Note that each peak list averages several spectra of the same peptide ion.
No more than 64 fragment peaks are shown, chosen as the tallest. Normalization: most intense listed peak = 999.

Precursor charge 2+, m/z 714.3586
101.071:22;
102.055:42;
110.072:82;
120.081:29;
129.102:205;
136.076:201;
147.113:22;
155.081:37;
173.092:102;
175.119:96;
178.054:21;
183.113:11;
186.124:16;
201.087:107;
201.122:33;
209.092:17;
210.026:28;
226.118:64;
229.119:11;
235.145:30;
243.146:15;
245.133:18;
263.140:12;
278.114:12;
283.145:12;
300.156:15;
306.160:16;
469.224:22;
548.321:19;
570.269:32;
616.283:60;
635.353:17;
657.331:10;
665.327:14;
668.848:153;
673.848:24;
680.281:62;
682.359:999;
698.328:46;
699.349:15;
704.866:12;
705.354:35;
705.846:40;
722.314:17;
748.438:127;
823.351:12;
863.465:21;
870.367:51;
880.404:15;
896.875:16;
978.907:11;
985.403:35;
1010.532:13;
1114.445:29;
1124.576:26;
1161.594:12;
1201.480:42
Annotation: 175.12 y1 +R, 548.32 y4 +PLY, 635.35 y5 +S, 748.44 y6 +L, 863.47 y7 +D, 1010.53 y8 +F, 1124.58 y9 +N, 680.28 b5, 880.40 b7 +LS, 616.28 b5-CH4SO, 682.36 precursor-CH4SO^2+, 705.35 precursor-H2O^2+, 705.85 precursor-NH3^2+, 120.08 immonium F, 136.08 immonium Y
Rank 1: M[+15.9949]RNFDLSPLYR
Match confidence: 0.99
PTMs: oxidation on M1 | Calculated monoisotopic mass: 1426.7027 Da | Backbone bonds with an ion: 7 of 10 | Organism: Escherichia coli

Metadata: Taxon: Escherichia coli. How were the ions fragmented? By HCD.